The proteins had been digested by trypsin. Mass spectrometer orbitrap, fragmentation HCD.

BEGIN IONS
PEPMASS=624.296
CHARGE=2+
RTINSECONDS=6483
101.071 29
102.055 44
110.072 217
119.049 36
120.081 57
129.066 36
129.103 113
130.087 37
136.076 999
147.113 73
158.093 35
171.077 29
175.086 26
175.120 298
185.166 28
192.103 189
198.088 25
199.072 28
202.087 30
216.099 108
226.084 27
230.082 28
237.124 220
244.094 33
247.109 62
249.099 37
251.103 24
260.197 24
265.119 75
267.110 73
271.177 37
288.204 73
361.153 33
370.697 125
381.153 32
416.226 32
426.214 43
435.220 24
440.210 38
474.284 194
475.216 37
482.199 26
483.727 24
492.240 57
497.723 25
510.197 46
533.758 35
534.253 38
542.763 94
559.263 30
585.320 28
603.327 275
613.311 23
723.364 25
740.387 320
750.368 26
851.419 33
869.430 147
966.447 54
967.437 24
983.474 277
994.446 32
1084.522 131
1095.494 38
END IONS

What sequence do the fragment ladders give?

In neutral form, the 2+ precursor at m/z 624.296 has a mass of 1246.577 Da.

Reading the y ions from the C-terminus, with water plus a proton (19.018) as the start:
y1 175.120: +156.102 = R
y2 288.204: +113.084 = L/I
y3 474.284: +186.080 = W
y4 603.327: +129.043 = E
y5 740.387: +137.060 = H
y6 869.430: +129.043 = E
y7 983.474: +114.044 = N
y8 1084.522: +101.048 = T
Taking the last y ion from MH+ leaves 163.06 = Y

Match = YTNEHEWIR, mass (calc.) = 1246.573 Da. Telling L from I takes more than these masses.

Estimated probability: 0.99
Interpreted peaks:
- imm E, 102.055
- imm H, 110.072
- imm Y, 136.076
- y1-17, 158.093
- y1, 175.120
- TN-18 internal, 198.088
- TN internal, 216.099
- NE-18 internal, 226.084
- a2, 237.124
- NE internal, 244.094
- b2-18, 247.109
- EH-18 internal, 249.099
- b2, 265.119
- EH internal, 267.110
- y2-17, 271.177
- y2, 288.204
- b3-18, 361.153
- y5^2, 370.697
- NEH internal, 381.153
- y6-18^2, 426.214
- y6^2, 435.220
- y3, 474.284
- TNEH internal, 482.199
- y7-17^2, 483.727
- y7^2, 492.240
- NEHE internal, 510.197
- y8-18^2, 533.758
- y8-17^2, 534.253
- y8^2, 542.763
- y4-18, 585.320
- y4, 603.327
- y5-17, 723.364
- y5, 740.387
- y6-18, 851.419
- y6, 869.430
- y7-17, 966.447
- y7, 983.474
- y8, 1084.522